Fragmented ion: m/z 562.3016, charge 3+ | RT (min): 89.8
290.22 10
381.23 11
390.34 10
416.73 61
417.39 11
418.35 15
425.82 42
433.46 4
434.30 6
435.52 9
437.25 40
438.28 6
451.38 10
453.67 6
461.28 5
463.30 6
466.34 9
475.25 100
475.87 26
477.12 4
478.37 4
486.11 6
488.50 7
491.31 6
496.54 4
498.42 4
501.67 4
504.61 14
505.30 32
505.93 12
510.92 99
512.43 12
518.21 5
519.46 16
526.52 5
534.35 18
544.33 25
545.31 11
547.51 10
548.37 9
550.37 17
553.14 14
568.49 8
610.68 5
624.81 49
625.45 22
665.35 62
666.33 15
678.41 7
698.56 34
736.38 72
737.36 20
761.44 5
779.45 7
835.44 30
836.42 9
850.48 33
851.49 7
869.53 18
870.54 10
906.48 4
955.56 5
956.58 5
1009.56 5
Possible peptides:
* (tmtpro)-LEMTAVADIFDR - 99%
Mods: a TMTpro tag on the N-terminus
Formula: C68[13C]7H122N16[15N]2O23S
Calculated monoisotopic mass: 1683.8826 Da
Mass error: +0.2 ppm
Explained intensity: 61%
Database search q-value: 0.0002
Species: Homo sapiens
Neutral mass: 1683.883 Da
Order not fixed by the main ion series: L1-M3, D11-R12
Fragment assignments:
290.22 10 y2
381.23 11 ?
390.34 10 a1
416.73 61 ?
417.39 11 ?
418.35 15 b1 or y7++
425.82 42 ?
433.46 4 ?
434.30 6 ?
435.52 9 ?
437.25 40 y3
438.28 6 y3 isotope
451.38 10 ?
453.67 6 y8++
461.28 5 ?
463.30 6 ?
466.34 9 b6-H2O++
475.25 100 b6++
475.87 26 ?
477.12 4 ?
478.37 4 ?
486.11 6 ?
488.50 7 ?
491.31 6 ?
496.54 4 ?
498.42 4 ?
501.67 4 ?
504.61 14 y9++
505.30 32 ?
505.93 12 ?
510.92 99 b7++
512.43 12 ?
518.21 5 ?
519.46 16 a2
526.52 5 ?
534.35 18 ?
544.33 25 ?
545.31 11 ?
547.51 10 ?
548.37 9 ?
550.37 17 y4
553.14 14 ?
568.49 8 b8++
610.68 5 ?
624.81 49 b9++
625.45 22 ?
665.35 62 y5
666.33 15 y5 isotope
678.41 7 b3
698.56 34 b10++
736.38 72 y6
737.36 20 y6 isotope
761.44 5 b4-H2O
779.45 7 b4
835.44 30 y7
836.42 9 y7 isotope
850.48 33 b5
851.49 7 b5 isotope
869.53 18 ?
870.54 10 ?
906.48 4 y8
955.56 5 ?
956.58 5 ?
1009.56 5 ?

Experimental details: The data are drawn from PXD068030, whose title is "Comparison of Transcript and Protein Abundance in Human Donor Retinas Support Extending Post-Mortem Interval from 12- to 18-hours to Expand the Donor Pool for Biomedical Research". Species sampled: Homo sapiens. Protease used: trypsin. Note that the data were acquired on Orbitrap Eclipse with CID fragmentation. Low-resolution MS/MS; allow 0.5 m/z on fragment masses.